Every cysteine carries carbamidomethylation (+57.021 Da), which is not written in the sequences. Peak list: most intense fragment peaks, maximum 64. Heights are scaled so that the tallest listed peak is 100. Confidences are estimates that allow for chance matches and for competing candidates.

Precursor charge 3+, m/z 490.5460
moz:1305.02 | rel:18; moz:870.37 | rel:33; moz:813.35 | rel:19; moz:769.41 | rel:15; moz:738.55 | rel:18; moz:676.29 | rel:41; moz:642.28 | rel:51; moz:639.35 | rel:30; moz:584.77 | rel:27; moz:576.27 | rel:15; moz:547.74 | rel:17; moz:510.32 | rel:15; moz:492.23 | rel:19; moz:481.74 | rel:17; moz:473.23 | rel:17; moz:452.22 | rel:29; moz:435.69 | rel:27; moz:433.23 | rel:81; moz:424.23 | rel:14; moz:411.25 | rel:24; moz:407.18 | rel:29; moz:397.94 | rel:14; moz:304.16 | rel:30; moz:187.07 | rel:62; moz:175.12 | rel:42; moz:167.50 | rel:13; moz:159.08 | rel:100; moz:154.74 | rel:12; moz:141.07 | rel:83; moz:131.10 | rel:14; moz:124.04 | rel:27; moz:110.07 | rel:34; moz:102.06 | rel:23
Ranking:
* GEDGQLGHGDAEER, 0.99
PTMs: none; Formula: C57H88N20O26; Theoretical neutral mass: 1468.6179 Da; Error: -1.2 ppm; Share of listed intensity explained: 55%; Bonds covered: 8 of 13; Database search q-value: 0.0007; Order not fixed by the main ion series: G1-E2, G4-Q5, G9-E12
Explained peaks:
a2	159.08
b2	187.07
y12^2	642.28
y1	175.12
y6	676.29
imm(H)	110.07
y8	870.37
y2	304.16
y7^2	407.18
y8^2	435.69
y11^2	584.77
imm(E)	102.06
y7	813.35
y9^2	492.23
y10-NH3^2	547.74

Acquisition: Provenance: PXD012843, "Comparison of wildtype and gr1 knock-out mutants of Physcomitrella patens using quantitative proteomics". Derived from Physcomitrium patens. Sample conditions: material: protonema; treatment: high light; time: 1 h; mixed genotypes: wild type background (plastid roGFP2 sensor line) and gr1 knockout. Proteolytic enzyme: trypsin. Setup: Q Exactive, HCD.